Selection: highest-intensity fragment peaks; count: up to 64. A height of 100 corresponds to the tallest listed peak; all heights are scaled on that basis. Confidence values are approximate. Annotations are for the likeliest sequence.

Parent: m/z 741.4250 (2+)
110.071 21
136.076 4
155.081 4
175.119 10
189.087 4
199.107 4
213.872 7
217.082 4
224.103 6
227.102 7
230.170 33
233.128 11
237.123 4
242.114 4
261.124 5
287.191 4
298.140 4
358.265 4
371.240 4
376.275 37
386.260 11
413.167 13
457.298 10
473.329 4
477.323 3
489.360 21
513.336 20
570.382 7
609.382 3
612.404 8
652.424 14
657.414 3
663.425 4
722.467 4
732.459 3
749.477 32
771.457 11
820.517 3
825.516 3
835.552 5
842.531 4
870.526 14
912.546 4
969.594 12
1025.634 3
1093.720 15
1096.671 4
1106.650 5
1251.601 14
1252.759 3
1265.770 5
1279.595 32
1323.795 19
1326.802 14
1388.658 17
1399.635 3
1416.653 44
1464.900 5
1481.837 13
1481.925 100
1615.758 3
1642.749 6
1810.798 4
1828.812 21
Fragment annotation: 175.12: y1 +R, 371.24: y3 +PV, 1093.72: y9, 1265.77: y11 +GD, 217.08: b2 +SE, 609.38: y5-NH3, 722.47: y6-NH3, 835.55: y7-NH3, 189.09: a2, 1481.84: precursor
Candidate sequences:
  SEGDQLLIVRPVR - tentative, 60%

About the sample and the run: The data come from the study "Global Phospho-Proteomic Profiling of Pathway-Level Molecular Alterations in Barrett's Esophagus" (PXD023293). The biological material was derived from Homo sapiens. Recorded for this sample: material: esophageal biopsy; multiplexed: Barrett's esophagus, paired adjacent normal and non-Barrett's control biopsies. enzyme=trypsin. Mass spectrometer used: Q Exactive HF-X. These are deconvoluted peaks, so an ion of higher charge, the precursor included, can appear at its 1+ m/z.